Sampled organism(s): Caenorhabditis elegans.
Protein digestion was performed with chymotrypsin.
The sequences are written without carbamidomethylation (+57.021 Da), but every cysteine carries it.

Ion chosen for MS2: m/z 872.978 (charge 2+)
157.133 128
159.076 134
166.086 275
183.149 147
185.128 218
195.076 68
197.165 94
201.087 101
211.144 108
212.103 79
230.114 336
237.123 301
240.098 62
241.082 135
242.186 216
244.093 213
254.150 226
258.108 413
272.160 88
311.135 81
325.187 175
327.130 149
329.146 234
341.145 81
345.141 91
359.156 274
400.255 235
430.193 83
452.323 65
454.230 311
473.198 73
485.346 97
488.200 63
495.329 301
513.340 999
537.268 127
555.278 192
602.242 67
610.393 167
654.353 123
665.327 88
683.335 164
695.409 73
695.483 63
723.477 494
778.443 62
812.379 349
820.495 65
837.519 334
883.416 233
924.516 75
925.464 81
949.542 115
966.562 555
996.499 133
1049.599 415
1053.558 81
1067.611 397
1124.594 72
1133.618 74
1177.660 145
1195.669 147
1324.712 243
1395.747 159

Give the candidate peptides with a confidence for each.
ASIKLPINETQEAIAF
Reliability: 99%

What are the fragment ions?
513.340 = b_5, 966.562 = b_9, 723.477 = b_7, 1049.599 = b_10-H2O, 258.108 = int(QE), 1067.611 = b_10, 230.114 = int(TQ), 837.519 = b_8, 454.230 = int(PINE), 237.123 = y_2, 495.329 = b_5-H2O, 166.086 = y_1, 359.156 = int(ETQ), 1324.712 = b_12, 400.255 = b_4, 329.146 = int(QEA), 254.150 = b_3-H2O, 185.128 = int(AI), 242.186 = int(IK), 244.093 = int(NE), 555.278 = int(PINET), 325.187 = int(PIN), 610.393 = b_6, 683.335 = int(PINETQ), 1395.747 = b_13, 327.130 = int(NET-H2O), 183.149 = int(LP-CO), 1195.669 = b_11, 1177.660 = b_11-H2O, 159.076 = b_2, 157.133 = int(AI-CO), 949.542 = b_9-NH3, 211.144 = int(LP), 201.087 = int(EA), 485.346 = a_5, 345.141 = int(NET), 272.160 = b_3, 430.193 = int(TQEA), 341.145 = int(ETQ-H2O), 311.135 = int(QEA-H2O), 212.103 = int(TQ-H2O), 473.198 = int(NETQ), 452.323 = int(IKLP), 820.495 = b_8-NH3, 488.200 = int(ETQE), 695.483 = a_7, 240.098 = int(QE-H2O)

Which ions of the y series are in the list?
y1 and y2.

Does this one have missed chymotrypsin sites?
Zero missed sites.